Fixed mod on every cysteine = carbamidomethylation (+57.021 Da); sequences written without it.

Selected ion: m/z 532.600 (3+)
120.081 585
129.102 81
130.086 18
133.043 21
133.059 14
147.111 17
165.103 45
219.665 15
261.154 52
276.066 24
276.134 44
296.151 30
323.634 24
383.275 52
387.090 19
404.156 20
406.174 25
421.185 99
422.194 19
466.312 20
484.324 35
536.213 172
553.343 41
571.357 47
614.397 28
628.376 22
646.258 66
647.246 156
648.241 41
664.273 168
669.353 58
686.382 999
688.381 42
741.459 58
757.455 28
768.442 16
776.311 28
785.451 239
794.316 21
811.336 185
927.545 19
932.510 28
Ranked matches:
#1 RILTSDVFQDCNK: 0.99
Molecular formula: C67H110N20O23S | Theoretical neutral mass: 1594.7773 Da | Intensity explained: 89% | Backbone bonds with an ion: 10 of 12 | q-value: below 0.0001 | From protein: von Willebrand factor (VWF, P04275) | Residues: 1061-1073 | Species: Homo sapiens | Peptide ends: one end was not made by the enzyme | Order not shown by the fragments: R1-L3
Explained peaks: 147.111 y1, 261.154 y2, 421.185 y3, 536.213 y4, 664.273 y5, 811.336 y6, 406.174 y6++, 383.275 b3, 484.324 b4, 571.357 b5, 686.382 b6, 785.451 b7, 932.510 b8, 129.102 y1-H2O, 130.086 y1-NH3, 404.156 y3-NH3, 646.258 y5-H2O, 647.246 y5-NH3, 323.634 y5-H2O++, 794.316 y6-NH3, 466.312 b4-H2O, 553.343 b5-H2O, 669.353 b6-NH3, 757.455 a7, 276.066 internal-DC, 276.134 internal-FQ, 120.081 imm. F, 133.043 imm. C(cam)

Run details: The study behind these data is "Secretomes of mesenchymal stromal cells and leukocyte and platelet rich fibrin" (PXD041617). Sample: Homo sapiens. Recorded for this sample: material: L-PRF conditioned medium; extract: conditioned medium, 3 kDa ultrafiltration. The proteins had been digested by trypsin. Tandem mass spectra were obtained on LTQ Orbitrap Elite by means of HCD fragmentation.